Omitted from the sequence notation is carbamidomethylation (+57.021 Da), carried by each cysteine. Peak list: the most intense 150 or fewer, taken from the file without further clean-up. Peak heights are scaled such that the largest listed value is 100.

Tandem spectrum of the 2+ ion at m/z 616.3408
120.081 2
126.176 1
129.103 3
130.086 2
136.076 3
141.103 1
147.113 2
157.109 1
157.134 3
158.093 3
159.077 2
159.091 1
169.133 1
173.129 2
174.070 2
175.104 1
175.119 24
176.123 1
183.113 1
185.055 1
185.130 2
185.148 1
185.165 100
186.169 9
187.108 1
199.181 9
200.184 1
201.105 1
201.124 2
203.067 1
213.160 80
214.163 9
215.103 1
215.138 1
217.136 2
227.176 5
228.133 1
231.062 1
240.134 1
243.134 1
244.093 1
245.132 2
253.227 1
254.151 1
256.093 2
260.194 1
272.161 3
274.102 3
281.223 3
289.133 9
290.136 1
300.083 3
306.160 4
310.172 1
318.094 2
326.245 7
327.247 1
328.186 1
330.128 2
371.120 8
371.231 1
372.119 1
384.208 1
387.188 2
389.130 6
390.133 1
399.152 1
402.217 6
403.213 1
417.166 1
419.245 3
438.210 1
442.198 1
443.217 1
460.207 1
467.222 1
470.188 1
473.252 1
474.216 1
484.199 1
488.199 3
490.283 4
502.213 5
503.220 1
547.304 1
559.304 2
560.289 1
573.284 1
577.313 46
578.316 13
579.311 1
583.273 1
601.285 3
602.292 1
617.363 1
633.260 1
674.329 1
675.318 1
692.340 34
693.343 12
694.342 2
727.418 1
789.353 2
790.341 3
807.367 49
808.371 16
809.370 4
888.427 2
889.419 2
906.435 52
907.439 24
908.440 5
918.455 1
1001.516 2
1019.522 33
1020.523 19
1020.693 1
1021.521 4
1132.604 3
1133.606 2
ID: VLIVDDSALMR
Est. probability: 0.99
Monoisotopic mass: 1230.6642 Da
Mass error: +2.3 ppm
Explained intensity: 91%
Protein: Protein-glutamate methylesterase/protein-glutamine glutaminase (cheB, P62646)
Measured neutral mass: 1230.667 Da
Residues whose order the peaks leave open: none
Fragment assignments:
y_1: 175.119
y_2: 306.160
y_3: 419.245
y_4: 490.283
y_5: 577.313
y_6: 692.340
y_7: 807.367
y_8: 906.435
y_9: 1019.522
y_10: 1132.604
b_2: 213.160
b_3: 326.245
y_1-H2O: 157.109
y_1-NH3: 158.093
y_2-NH3: 289.133
y_3-NH3: 402.217
y_4-NH3: 473.252
y_5-H2O: 559.304
y_5-NH3: 560.289
y_6-H2O: 674.329
y_6-NH3: 675.318
y_7-H2O: 789.353
y_7-NH3: 790.341
y_8-H2O: 888.427
y_9-H2O: 1001.516
a_2: 185.165
AL-CO internal: 157.134
SA internal: 159.077
DS-H2O internal: 185.055
AL internal: 185.130
VD-CO internal: 187.108
LI-CO internal: 199.181
DS internal: 203.067
VD internal: 215.103
LM-CO internal: 217.136
LI internal: 227.176
DD internal: 231.062
LM internal: 245.132
SAL-H2O internal: 254.151
DSA-H2O internal: 256.093
SAL internal: 272.161
DSA internal: 274.102
DDS-H2O internal: 300.083
DDS internal: 318.094
IVD internal: 328.186
VDD internal: 330.128
DSAL internal: 387.188
DDSA internal: 389.130
IVDD internal: 443.217
y_1 iso1: 176.123
a_2 iso1: 186.169
LI-CO internal iso1: 200.184
b_2 iso1: 214.163
y_2-NH3 iso1: 290.136
b_3 iso1: 327.247
DDSA internal iso1: 390.133
y_5 iso1: 578.316
y_6 iso1: 693.343
y_6 iso2: 694.342
y_7 iso1: 808.371
y_7 iso2: 809.370
y_8 iso1: 907.439
y_8 iso2: 908.440
y_9 iso1: 1020.523
y_9 iso2: 1021.521
y_10 iso1: 1133.606

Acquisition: Sample origin: Treponema denticola ATCC 35405. Sample details: strain: ATCC 35405. Digested with trypsin. The peptide ions were fragmented by HCD; the mass spectrometer was Q Exactive.